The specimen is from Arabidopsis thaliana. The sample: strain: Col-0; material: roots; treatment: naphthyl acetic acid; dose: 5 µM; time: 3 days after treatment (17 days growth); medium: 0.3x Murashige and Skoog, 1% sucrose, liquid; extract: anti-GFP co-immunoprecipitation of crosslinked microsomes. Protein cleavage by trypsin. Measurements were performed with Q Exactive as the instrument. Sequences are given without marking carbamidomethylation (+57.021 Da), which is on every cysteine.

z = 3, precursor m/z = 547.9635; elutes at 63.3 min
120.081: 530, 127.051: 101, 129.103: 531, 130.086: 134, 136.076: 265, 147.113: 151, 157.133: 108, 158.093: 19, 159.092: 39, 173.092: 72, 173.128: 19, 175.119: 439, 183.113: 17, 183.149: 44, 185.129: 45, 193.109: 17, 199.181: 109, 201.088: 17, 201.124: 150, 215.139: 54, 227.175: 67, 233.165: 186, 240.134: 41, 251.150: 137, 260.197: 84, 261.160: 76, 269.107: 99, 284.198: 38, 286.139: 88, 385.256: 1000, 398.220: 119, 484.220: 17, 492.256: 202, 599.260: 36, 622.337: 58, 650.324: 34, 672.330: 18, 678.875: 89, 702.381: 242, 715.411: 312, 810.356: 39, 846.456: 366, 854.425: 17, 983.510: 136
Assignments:
mz,ion
175.119,y1 +R
385.256,y3 +PI
715.411,y6 +SKD
846.456,y7 +M
983.510,y8 +H
492.256,y8 2+
622.337,y10 2+ +FL
678.875,y11 2+ +L
286.139,b3 +GDI
158.093,y1-NH3
199.181,int(IL-CO)
227.175,int(IL)
233.165,int(LF-CO)
251.150,int(LH)
261.160,int(LF)
269.107,int(HM)
398.220,int(FLH)
120.081,Imm-F
Likeliest peptide: GDILFLHMSKDPIR
P(correct): 99%
Modified residues: none
Elemental formula: C74H120N20O20S
Theoretical neutral mass: 1640.8708 Da
Mass error: -1.3 ppm
Share of listed intensity explained: 63%
Bond coverage: 7 of 13
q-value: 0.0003
Protein: Signal peptidase complex catalytic subunit SEC11 (AT9943_LOCUS3725, A0A7G2E1R5)
Protein positions: 65-78
Taxon: Arabidopsis thaliana
Measured neutral mass: 1640.869 Da
Order not shown by the fragments: G1-I3, F5-L6, S9-D11, P12-I13